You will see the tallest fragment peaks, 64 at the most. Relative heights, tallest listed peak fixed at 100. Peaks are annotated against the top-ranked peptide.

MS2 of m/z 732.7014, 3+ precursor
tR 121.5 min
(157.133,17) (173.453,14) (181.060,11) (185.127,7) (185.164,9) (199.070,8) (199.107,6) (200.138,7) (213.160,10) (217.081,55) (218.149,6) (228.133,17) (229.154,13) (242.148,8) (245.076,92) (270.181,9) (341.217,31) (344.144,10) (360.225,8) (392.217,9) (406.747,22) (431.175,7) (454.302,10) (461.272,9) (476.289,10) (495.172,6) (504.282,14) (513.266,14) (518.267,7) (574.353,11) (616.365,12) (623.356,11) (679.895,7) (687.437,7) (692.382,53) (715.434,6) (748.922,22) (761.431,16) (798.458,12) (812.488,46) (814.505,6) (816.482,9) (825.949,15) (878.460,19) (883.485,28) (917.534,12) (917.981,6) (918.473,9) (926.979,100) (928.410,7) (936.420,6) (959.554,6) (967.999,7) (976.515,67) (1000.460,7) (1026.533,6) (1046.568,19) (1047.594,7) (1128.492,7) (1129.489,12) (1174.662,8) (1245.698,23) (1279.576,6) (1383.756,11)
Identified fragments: 926.979 -> y17^2+; 245.076 -> b2; 976.515 -> y18^2+; 217.081 -> a2; 1245.698 -> y12; 1046.568 -> y10; 157.133 -> int. IA-28; 761.431 -> y14^2+; 825.949 -> y15^2+; 917.534 -> y9; 623.356 -> y12^2+; 574.353 -> y6; 344.144 -> b3; 476.289 -> int. YIAK; 461.272 -> y5; 816.482 -> y8; 918.473 -> y17-17^2+; 1174.662 -> y11; 360.225 -> y4; 687.437 -> y7; 185.127 -> int. IA; 679.895 -> y13^2+; 967.999 -> y18-17^2+; 200.138 -> y2-18; 431.175 -> b4; 495.172 -> int. SDEY; 1279.576 -> b11; 218.149 -> y2; 917.981 -> y17-18^2+
Putative peptide: DEVSDEYIAKETEILTAAAK
Assignment confidence: 99%
Runners-up: none found
Formula: C95H154N22O37
Monoisotopic mass: 2195.0845 Da
Error: -1.0 ppm
Matched intensity: 54%
Protein: Elongation factor Ts (tsf, A0ABV1DJ93)
Protein positions: 203-222
Protein's organism: Enterocloster hominis
Neutral mass: 2195.082 Da

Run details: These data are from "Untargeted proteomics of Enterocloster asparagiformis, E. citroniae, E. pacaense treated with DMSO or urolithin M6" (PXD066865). Anaerobic cultures treated 4 h with 50 µM urolithin M6 or DMSO; cells pelleted, PBS-washed, sonicated in Tris/NaCl lysis buffer with protease inhibitors; soluble proteins analysed by untargeted LC-MS/MS on an Orbitrap Fusion. Recorded for this sample: material: cell lysate; treatment: vehicle (DMSO); time: 4 h. The proteins were cleaved with trypsin. Instrument = Orbitrap Fusion.